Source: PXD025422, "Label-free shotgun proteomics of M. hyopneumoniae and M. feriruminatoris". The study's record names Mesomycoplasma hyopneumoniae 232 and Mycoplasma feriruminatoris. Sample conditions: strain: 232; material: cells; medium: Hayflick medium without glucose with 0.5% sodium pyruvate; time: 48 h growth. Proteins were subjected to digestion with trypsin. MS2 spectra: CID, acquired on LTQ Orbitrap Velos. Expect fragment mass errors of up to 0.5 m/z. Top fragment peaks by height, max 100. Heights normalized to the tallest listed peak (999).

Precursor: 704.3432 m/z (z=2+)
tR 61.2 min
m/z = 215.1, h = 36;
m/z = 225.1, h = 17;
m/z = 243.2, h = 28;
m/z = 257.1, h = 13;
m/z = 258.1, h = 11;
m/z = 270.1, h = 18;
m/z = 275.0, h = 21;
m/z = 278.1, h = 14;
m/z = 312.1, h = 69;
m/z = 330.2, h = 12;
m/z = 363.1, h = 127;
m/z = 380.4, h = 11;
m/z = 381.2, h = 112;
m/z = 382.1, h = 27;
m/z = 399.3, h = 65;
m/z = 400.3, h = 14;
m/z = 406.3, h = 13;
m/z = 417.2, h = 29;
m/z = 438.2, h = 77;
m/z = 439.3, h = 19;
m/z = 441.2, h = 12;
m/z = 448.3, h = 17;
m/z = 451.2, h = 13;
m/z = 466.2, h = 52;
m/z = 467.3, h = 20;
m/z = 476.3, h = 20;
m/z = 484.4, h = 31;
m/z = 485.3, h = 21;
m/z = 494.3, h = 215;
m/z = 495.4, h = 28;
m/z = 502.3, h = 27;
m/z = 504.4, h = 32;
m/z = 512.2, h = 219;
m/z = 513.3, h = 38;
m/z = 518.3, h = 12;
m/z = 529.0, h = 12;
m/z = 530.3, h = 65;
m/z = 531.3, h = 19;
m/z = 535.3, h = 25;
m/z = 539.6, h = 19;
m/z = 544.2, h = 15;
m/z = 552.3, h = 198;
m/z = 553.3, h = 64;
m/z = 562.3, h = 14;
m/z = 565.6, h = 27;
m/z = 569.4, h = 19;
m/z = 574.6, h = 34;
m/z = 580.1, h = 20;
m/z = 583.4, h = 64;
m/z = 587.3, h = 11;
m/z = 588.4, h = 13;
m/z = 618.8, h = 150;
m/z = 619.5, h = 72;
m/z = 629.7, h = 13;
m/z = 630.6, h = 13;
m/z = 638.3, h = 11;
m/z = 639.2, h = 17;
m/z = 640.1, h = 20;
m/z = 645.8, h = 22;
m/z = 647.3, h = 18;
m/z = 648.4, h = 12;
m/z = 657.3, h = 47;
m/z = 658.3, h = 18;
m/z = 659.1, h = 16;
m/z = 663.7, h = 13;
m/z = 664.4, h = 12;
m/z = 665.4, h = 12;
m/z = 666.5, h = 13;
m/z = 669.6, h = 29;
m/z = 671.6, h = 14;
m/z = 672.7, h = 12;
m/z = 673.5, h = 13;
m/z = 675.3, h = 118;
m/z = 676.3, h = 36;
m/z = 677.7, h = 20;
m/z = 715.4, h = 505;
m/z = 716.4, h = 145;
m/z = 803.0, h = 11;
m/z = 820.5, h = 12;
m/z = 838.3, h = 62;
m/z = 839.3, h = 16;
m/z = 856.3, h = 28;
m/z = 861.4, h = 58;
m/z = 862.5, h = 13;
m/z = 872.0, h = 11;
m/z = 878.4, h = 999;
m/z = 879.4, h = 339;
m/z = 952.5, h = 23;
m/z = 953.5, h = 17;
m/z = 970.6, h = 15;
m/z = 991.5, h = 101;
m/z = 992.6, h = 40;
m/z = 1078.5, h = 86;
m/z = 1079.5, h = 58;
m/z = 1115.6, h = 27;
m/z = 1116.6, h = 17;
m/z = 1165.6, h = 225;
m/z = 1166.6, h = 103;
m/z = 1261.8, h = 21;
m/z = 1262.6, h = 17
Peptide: EISSLYYNYQK
Posterior probability: 99%
Alternatives: none found
Modifications: none
Molecular formula: C65H94N14O21
Precursor mass error: +0.0 ppm
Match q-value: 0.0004
Neutral mass: 1406.672 Da
Residues whose order the peaks leave open: E1-I2, Q10-K11
Fragment annotation:
215.1 a2
243.2 b2
275.0 y2
312.1 b3-H2O
399.3 b4-H2O
400.3 b4-H2O isotope
417.2 b4
438.2 y3
439.3 y3 isotope
502.3 a5
512.2 b5-H2O
530.3 b5
531.3 b5 isotope
535.3 y4-NH3
552.3 y4
553.3 y4 isotope
583.4 y9^2+
675.3 b6-H2O
676.3 b6-H2O isotope
715.4 y5
716.4 y5 isotope
856.3 b7
861.4 y6-NH3
862.5 y6-NH3 isotope
878.4 y6
879.4 y6 isotope
952.5 b8-H2O
991.5 y7
992.6 y7 isotope
1078.5 y8
1079.5 y8 isotope
1115.6 b9-H2O
1116.6 b9-H2O isotope
1165.6 y9
1166.6 y9 isotope